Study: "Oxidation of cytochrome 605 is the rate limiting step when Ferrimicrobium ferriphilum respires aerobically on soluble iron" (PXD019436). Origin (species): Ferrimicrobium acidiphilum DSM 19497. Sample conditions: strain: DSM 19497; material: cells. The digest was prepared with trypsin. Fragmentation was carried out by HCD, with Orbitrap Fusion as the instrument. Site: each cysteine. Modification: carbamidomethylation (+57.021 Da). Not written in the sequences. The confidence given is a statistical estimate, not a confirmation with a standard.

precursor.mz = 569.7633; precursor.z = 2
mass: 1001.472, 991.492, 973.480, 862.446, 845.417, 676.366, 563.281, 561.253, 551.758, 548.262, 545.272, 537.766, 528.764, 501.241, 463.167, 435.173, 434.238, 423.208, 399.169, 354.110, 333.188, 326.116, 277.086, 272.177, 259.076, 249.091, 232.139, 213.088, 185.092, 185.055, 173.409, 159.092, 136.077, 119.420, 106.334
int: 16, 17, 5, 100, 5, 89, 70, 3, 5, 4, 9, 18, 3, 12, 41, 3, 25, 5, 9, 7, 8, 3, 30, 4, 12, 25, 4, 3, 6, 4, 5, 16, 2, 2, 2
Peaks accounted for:
m/z 159.092: imm(W)
m/z 213.088: b2-CH4SO
m/z 232.139: y2
m/z 249.091: a2
m/z 259.076: b2-H2O
m/z 277.086: b2
m/z 333.188: y3
m/z 399.169: b3-CH4SO
m/z 434.238: y4
m/z 435.173: a3
m/z 463.167: b3
m/z 537.766: p-CH4SO^2
m/z 545.272: y5-H2O
m/z 561.253: p-NH3^2
m/z 563.281: y5
m/z 676.366: y6
m/z 845.417: y7-NH3
m/z 862.446: y7
m/z 973.480: y8-H2O
m/z 991.492: y8
Top candidate: M[+15.9949]EWIETTGR
Chance of being right: 0.99
Molecular formula: C48H75N13O17S
Calculated monoisotopic mass: 1137.5125 Da
Matched intensity: 86%
Backbone bonds with an ion: 7 of 8
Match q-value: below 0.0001
Protein: RNA-binding protein KhpB (khpB, A0A0D8FT43)
Stretches of unproven order: G8-R9